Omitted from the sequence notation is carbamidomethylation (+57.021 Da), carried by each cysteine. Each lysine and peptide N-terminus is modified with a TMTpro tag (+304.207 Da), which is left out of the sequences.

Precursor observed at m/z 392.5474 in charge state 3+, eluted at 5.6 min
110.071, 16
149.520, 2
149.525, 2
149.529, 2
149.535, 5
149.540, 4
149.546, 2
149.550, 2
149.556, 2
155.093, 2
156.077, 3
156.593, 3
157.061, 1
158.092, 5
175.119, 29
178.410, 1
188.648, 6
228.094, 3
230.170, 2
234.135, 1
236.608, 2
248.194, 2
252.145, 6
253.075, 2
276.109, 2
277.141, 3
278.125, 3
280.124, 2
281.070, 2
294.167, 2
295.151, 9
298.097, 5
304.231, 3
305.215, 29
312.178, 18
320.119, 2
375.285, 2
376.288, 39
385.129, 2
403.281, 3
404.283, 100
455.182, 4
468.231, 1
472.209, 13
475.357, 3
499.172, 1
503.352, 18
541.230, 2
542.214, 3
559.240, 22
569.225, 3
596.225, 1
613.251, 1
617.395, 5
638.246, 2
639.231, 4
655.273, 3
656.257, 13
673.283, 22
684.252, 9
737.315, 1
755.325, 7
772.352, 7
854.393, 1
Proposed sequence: VVNSCHR
ID confidence: very strong, 99%
Runners-up: nothing close
Formula: C42[13C]7H83N15[15N]2O14S
Error: +0.2 ppm
Cleavages seen: 6 of 6
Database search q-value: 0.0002
Protein match: T-complex protein 1 subunit epsilon (CCT5, P48643)
Residues: 177-183
Taxon: Homo sapiens
Marked peaks: y1 (175.12), y2 (312.18), y2++ (156.59), y3 (472.21), y3++ (236.61), y4 (559.24), y4++ (280.12), y5 (673.28), y6 (772.35), b1 (404.28), b2 (503.35), b3 (617.40), y1-NH3 (158.09), y2-H2O (294.17), y2-NH3 (295.15), y3-NH3 (455.18), y3-NH3++ (228.09), y4-H2O (541.23), y4-NH3 (542.21), y5-H2O (655.27), y5-NH3 (656.26), y6-NH3 (755.33), a1 (376.29), a2 (475.36), int. CH (298.10), int. SCH (385.13), int. NSCH (499.17), immonium H (110.07), tag ion (305.22)

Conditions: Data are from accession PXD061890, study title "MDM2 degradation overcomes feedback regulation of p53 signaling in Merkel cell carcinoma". Species sampled: Homo sapiens. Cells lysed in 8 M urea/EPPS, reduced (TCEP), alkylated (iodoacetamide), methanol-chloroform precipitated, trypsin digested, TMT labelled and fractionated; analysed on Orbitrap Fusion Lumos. The protease here was trypsin. The fragmentation method was HCD, and the measurements were made on Orbitrap Fusion Lumos.